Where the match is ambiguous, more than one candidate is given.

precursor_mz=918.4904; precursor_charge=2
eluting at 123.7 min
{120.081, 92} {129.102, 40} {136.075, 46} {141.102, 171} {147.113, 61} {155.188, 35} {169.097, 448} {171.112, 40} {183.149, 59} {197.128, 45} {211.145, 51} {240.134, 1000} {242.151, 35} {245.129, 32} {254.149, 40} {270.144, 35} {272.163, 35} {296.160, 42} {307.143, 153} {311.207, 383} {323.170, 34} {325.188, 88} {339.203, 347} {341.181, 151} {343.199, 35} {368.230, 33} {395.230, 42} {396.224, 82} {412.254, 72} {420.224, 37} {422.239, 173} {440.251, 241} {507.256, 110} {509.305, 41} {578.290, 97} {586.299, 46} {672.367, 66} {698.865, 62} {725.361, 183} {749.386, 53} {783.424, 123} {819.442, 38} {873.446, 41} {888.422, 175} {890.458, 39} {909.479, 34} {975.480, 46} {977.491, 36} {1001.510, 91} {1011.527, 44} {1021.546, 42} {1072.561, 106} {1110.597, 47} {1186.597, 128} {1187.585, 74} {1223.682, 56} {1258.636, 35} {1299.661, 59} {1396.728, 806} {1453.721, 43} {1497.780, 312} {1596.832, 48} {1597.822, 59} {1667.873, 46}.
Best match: PAAVTPLNALYFASLC(cam)K
Chance of being right: 0.99
PTMs: carbamidomethylation on C16
Chemical formula: C85H134N20O23S
Precursor mass error: +0.6 ppm
Backbone bonds with an ion: 15 of 16
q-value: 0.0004
Residues the ladder does not order: P1-A2
Peak identities: 240.134 [b3]; 1396.728 [y12]; 169.097 [b2]; 311.207 [a4]; 339.203 [b4]; 1497.780 [y13]; 440.251 [b5]; 725.361 [y6]; 888.422 [y7]; 422.239 [b5-H2O]; 141.102 [a2]; 307.143 [y2]; 1186.597 [y10]; 507.256 [y4]; 1072.561 [y9]; 578.290 [y5]; 120.081 [Imm-F]; 1001.510 [y8]; 325.188 [internal-PLN]; 396.224 [internal-PLNA]; 412.254 [a5]; 672.367 [internal-PLNALY]; 698.865 [y12++]; 147.113 [y1]; 1597.822 [y14 M+1]; 183.149 [internal-PL-CO]; 1299.661 [y11]; 749.386 [y13++]; 211.145 [internal-PL]; 1596.832 [y14]; 1667.873 [y15]; 136.075 [Imm-Y]; 509.305 [internal-PLNAL]; 171.112 [internal-AV]; 129.102 [y1-H2O]; 420.224 [y3]; 343.199 [internal-AAVT]; 242.151 [internal-AAV]; 909.479 [parent-H2O++]

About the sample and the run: Protease for the digest: trypsin. Method used for fragmentation: HCD.